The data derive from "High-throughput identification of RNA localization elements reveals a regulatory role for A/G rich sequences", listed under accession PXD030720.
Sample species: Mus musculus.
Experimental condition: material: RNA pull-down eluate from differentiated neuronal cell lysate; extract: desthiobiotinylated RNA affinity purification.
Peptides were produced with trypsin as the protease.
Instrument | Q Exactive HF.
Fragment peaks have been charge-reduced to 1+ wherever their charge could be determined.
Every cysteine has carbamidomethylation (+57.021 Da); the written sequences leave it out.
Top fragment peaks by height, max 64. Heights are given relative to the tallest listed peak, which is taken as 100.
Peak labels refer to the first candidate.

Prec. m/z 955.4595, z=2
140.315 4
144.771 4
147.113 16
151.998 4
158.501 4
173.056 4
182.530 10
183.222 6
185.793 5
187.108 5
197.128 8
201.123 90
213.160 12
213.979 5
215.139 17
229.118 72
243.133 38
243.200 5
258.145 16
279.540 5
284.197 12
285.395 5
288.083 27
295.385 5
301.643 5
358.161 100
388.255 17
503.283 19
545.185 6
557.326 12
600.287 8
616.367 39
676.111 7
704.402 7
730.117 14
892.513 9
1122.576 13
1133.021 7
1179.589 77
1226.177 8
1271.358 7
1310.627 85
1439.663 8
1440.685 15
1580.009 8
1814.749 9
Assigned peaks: y1 147.113 | y3 388.255 | y4 503.283 | y5 616.367 | y7 892.513 | y9 1122.576 | y10 1179.589 | y11 1310.627 | y12 1439.663 | b2 229.118 | b3 358.161 | b5 600.287 | y2-17 258.145 | a2 201.123 | GD internal 173.056 | LE-28 internal 215.139 | LE internal 243.133 | GDD internal 288.083
Suggested sequence: DLELEMGDDYILDLQK
Confidence: confident
Alternatives: none close
Modifications: none
Molecular formula: C83H132N18O31S
Precursor mass error: +0.9 ppm
Backbone bonds with an ion: 11 of 15
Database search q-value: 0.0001
Protein: GTP-binding protein 4 (Gtpbp4, Q99ME9)
Residues: 400-415
Taxon: Mus musculus
Order taken from the database: D1-L2, Y10-I11, L14-Q15